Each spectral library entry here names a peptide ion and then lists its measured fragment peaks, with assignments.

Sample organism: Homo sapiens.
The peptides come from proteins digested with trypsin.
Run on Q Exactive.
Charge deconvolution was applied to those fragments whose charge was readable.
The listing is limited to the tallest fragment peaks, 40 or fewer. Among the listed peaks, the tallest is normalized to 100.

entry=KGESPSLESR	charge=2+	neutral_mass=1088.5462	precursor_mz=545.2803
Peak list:
Peak: 147.112, Intensity: 3
Peak: 157.133, Intensity: 13
Peak: 159.075, Intensity: 1
Peak: 175.118, Intensity: 6 y1
Peak: 185.127, Intensity: 4
Peak: 201.122, Intensity: 4
Peak: 203.101, Intensity: 2
Peak: 235.118, Intensity: 1
Peak: 262.150, Intensity: 8 y2
Peak: 272.170, Intensity: 2
Peak: 289.641, Intensity: 2
Peak: 315.164, Intensity: 1 b3
Peak: 359.201, Intensity: 2
Peak: 384.184, Intensity: 2 b4-18
Peak: 402.198, Intensity: 1 b4
Peak: 405.657, Intensity: 1
Peak: 441.218, Intensity: 2
Peak: 460.250, Intensity: 5
Peak: 489.262, Intensity: 4
Peak: 504.241, Intensity: 1
Peak: 531.285, Intensity: 5
Peak: 536.273, Intensity: 4 p-18(2+)
Peak: 536.767, Intensity: 8 p-17(2+)
Peak: 537.262, Intensity: 3
Peak: 586.318, Intensity: 3
Peak: 614.300, Intensity: 1
Peak: 618.321, Intensity: 9
Peak: 633.278, Intensity: 1
Peak: 688.362, Intensity: 20 y6
Peak: 732.360, Intensity: 3
Peak: 775.392, Intensity: 15 y7
Peak: 828.414, Intensity: 5 b8
Peak: 846.415, Intensity: 1
Peak: 863.373, Intensity: 6
Peak: 886.406, Intensity: 6
Peak: 903.427, Intensity: 41
Peak: 904.265, Intensity: 1
Peak: 961.277, Intensity: 1
Peak: 961.456, Intensity: 27 y9
Peak: 1089.548, Intensity: 100 p
END
Assignment confidence: high, 99%

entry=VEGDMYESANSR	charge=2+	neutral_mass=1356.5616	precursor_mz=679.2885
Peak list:
Peak: 147.111, Intensity: 4
Peak: 155.081, Intensity: 4
Peak: 158.092, Intensity: 3 y1-17
Peak: 175.117, Intensity: 9 y1
Peak: 187.104, Intensity: 4
Peak: 199.108, Intensity: 4
Peak: 201.122, Intensity: 44 a2
Peak: 204.134, Intensity: 3
Peak: 215.136, Intensity: 4
Peak: 219.077, Intensity: 3
Peak: 220.800, Intensity: 3
Peak: 221.128, Intensity: 3
Peak: 229.118, Intensity: 28 b2
Peak: 279.137, Intensity: 4
Peak: 281.110, Intensity: 4
Peak: 284.087, Intensity: 5 int(EGD-18)
Peak: 302.096, Intensity: 6 int(EGD)
Peak: 371.761, Intensity: 4
Peak: 373.206, Intensity: 16
Peak: 376.192, Intensity: 7 y3
Peak: 401.165, Intensity: 8 b4
Peak: 447.229, Intensity: 5 y4
Peak: 480.871, Intensity: 4
Peak: 534.259, Intensity: 30 y5
Peak: 548.265, Intensity: 5
Peak: 549.250, Intensity: 4
Peak: 622.292, Intensity: 6
Peak: 626.284, Intensity: 5
Peak: 639.842, Intensity: 8
Peak: 663.301, Intensity: 37 y6
Peak: 664.317, Intensity: 6
Peak: 670.825, Intensity: 6
Peak: 826.368, Intensity: 69 y7
Peak: 923.427, Intensity: 7
Peak: 957.400, Intensity: 33 y8
Peak: 1046.428, Intensity: 5
Peak: 1073.428, Intensity: 5
Peak: 1112.445, Intensity: 5
Peak: 1129.452, Intensity: 100 y10
Peak: 1258.492, Intensity: 14 y11
END
Assignment confidence: high, 99%

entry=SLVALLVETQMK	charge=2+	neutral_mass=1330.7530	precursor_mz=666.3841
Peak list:
Peak: 147.112, Intensity: 4 y1
Peak: 171.112, Intensity: 12 int(VA)
Peak: 173.128, Intensity: 67 a2
Peak: 185.128, Intensity: 4 int(AL)
Peak: 185.164, Intensity: 3 int(LV-28)
Peak: 201.123, Intensity: 82 b2
Peak: 213.159, Intensity: 7 int(LV)
Peak: 227.174, Intensity: 3 int(LL)
Peak: 229.116, Intensity: 6 int(VE)
Peak: 230.113, Intensity: 3 int(TQ)
Peak: 255.169, Intensity: 4
Peak: 278.152, Intensity: 14 y2
Peak: 284.195, Intensity: 11 int(LVA)
Peak: 298.212, Intensity: 4 int(ALL)
Peak: 300.191, Intensity: 57 b3
Peak: 341.144, Intensity: 3
Peak: 353.217, Intensity: 14 b4-18
Peak: 359.024, Intensity: 3
Peak: 367.233, Intensity: 9
Peak: 371.228, Intensity: 35 b4
Peak: 385.242, Intensity: 7
Peak: 388.199, Intensity: 8 y3-18
Peak: 389.185, Intensity: 8 y3-17
Peak: 397.280, Intensity: 9 int(LVAL)
Peak: 406.211, Intensity: 10 y3
Peak: 439.291, Intensity: 3
Peak: 456.315, Intensity: 8 a5
Peak: 466.300, Intensity: 9 b5-18
Peak: 484.311, Intensity: 19 b5
Peak: 498.330, Intensity: 3
Peak: 507.257, Intensity: 34 y4
Peak: 597.398, Intensity: 4 b6
Peak: 618.290, Intensity: 7 y5-18
Peak: 636.299, Intensity: 38 y5
Peak: 735.367, Intensity: 93 y6
Peak: 848.451, Intensity: 100 y7
Peak: 961.535, Intensity: 57 y8
Peak: 1032.568, Intensity: 80 y9
Peak: 1034.554, Intensity: 3
Peak: 1131.634, Intensity: 21 y10
END
Assignment confidence: high, 99%

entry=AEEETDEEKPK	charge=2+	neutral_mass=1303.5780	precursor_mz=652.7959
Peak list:
Peak: 141.226, Intensity: 2
Peak: 155.081, Intensity: 6
Peak: 167.080, Intensity: 3
Peak: 168.002, Intensity: 3
Peak: 169.853, Intensity: 2
Peak: 173.092, Intensity: 35 a2
Peak: 180.687, Intensity: 3
Peak: 201.087, Intensity: 37 b2
Peak: 226.155, Intensity: 3 y2-18
Peak: 231.098, Intensity: 3 int(ET)
Peak: 241.081, Intensity: 6 int(EE-18)
Peak: 244.164, Intensity: 24 y2
Peak: 259.092, Intensity: 15 int(EE)
Peak: 323.358, Intensity: 4
Peak: 330.128, Intensity: 15 b3
Peak: 372.262, Intensity: 8 y3
Peak: 457.156, Intensity: 5
Peak: 501.302, Intensity: 5 y4
Peak: 543.749, Intensity: 7 y9-18(2+)
Peak: 630.348, Intensity: 7 y5
Peak: 728.100, Intensity: 5
Peak: 745.377, Intensity: 8 y6
Peak: 843.347, Intensity: 5
Peak: 846.422, Intensity: 35 y7
Peak: 975.460, Intensity: 22 y8
Peak: 976.451, Intensity: 8
Peak: 1086.499, Intensity: 6 y9-18
Peak: 1104.496, Intensity: 52 y9
Peak: 1152.384, Intensity: 5
Peak: 1215.539, Intensity: 14 y10-18
Peak: 1304.578, Intensity: 100 p
END
Assignment confidence: high, 99%